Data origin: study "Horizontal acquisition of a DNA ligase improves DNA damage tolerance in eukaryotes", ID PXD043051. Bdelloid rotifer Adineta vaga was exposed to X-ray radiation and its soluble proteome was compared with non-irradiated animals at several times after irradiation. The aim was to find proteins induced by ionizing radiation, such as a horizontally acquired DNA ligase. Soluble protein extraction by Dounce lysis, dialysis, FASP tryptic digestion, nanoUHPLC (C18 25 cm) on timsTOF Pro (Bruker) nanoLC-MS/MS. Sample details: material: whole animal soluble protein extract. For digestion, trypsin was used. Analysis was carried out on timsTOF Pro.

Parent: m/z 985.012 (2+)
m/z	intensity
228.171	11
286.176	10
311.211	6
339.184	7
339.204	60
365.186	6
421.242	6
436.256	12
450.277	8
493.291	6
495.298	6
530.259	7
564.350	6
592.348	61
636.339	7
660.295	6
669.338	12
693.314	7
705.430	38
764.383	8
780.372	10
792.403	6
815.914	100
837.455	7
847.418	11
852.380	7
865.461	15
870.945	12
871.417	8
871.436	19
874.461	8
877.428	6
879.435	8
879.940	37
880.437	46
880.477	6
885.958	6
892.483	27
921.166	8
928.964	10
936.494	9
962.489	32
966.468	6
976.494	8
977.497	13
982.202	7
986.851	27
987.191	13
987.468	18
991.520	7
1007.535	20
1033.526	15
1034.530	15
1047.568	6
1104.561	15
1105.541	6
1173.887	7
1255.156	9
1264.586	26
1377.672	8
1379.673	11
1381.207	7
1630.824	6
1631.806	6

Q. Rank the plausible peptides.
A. PIQPGVIC(cam)AAPTQAGWFR (0.99)

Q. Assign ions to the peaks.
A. a3 (311.211); b3 (339.204); b4 (436.256); a6 (564.350); b6 (592.348); b7 (705.430); y6 (764.383); y15(2+) (815.914); y7-H2O (847.418); b8 (865.461); y16-H2O(2+) (870.945); y16-NH3(2+) (871.436); y16(2+) (879.940); y16(2+) M+1 (880.437); b9 (936.494); y8 (962.489); parent-NH3(2+) (976.494); b10 (1007.535); y9 (1033.526); y9 M+1 (1034.530); y10 (1104.561); y11 (1264.586); y12 (1377.672); y15 (1630.824)

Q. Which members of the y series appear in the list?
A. y6, y8, y9, y10, y11, y12, y15 and y16.

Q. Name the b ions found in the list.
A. b3, b4, b6, b7, b8, b9 and b10.

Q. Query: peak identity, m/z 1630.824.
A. For m/z 1630.824, the assignment is y15: the last 15 residues (PGVICAAPTQAGWFR), charge 1+.